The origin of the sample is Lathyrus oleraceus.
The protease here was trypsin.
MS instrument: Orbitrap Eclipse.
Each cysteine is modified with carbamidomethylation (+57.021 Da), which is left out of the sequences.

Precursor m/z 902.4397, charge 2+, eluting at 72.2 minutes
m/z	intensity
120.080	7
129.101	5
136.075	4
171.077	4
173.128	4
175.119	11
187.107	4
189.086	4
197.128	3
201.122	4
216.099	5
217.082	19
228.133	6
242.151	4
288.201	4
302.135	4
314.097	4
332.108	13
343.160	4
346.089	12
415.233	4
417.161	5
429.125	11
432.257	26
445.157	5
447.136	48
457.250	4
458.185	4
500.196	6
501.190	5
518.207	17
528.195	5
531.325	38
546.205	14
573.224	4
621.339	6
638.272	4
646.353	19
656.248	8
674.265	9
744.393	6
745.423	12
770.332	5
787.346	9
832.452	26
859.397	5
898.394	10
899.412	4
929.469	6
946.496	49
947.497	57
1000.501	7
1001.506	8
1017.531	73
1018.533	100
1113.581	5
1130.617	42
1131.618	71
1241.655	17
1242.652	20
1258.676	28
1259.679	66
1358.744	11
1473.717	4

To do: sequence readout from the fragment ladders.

At charge 2+, a precursor m/z of 902.4397 gives a neutral mass of 1802.865 Da.

Reading from the C-terminal end, the y series starts at water plus a proton (19.018):
y1 175.119: +156.101 = R
y2 288.201: +113.082 = L/I
y4 432.257: +144.056 = possibly G + S
y5 531.325: +99.068 = V
y6 646.353: +115.028 = D
y7 745.423: +99.070 = V
y8 832.452: +87.029 = S
y9 946.496: +114.044 = N
y10 1017.531: +71.035 = A
y11 1130.617: +113.086 = L/I
y12 1258.676: +128.059 = Q
Remaining mass between the last y ion and MH+: 545.20 = residues not identified by this step

b ladder, starting at 1.007 for a proton, read from the N-terminus:
b2 217.082: +216.075 = possibly D + T, or E + S
b3 332.108: +115.026 = D
b4 447.136: +115.028 = D
b5 546.205: +99.069 = V
b6 674.265: +128.060 = Q
b7 787.346: +113.081 = L/I

These steps get as far as [gap 216.075]DDVQLANSVDV[gap 144.056]LR, leaving the gaps open. Each L may be isoleucine.

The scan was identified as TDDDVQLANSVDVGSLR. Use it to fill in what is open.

The gap of 216.075 is TD, calculated 216.075.
The gap of 144.056 is GS, calculated 144.053.
The whole peptide comes to 1802.865 Da, against 1802.865 measured.

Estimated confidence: confident
Assignments:
mz,ion
173.128,int. SL-CO
175.119,y1+
187.107,int. SV
189.086,a2+
201.122,int. SL
217.082,b2+
228.133,int. VQ
242.151,int. QL
288.201,y2+
302.135,int. SVD
314.097,b3-H2O+
332.108,b3+
343.160,int. DVQ
346.089,int. DDD
415.233,y4-NH3+
429.125,b4-H2O+
432.257,y4+
445.157,int. DDDV
447.136,b4+
458.185,int. DDVQ
518.207,a5+
528.195,b5-H2O+
531.325,y5+
546.205,b5+
646.353,y6+
656.248,b6-H2O+
674.265,b6+
745.423,y7+
787.346,b7+
832.452,y8+
929.469,y9-NH3+
946.496,y9+
947.497,y9+ isotope
1000.501,y10-NH3+
1001.506,y10-NH3+ isotope
1017.531,y10+
1113.581,y11-NH3+
1130.617,y11+
1241.655,y12-NH3+
1242.652,y12-NH3+ isotope
1258.676,y12+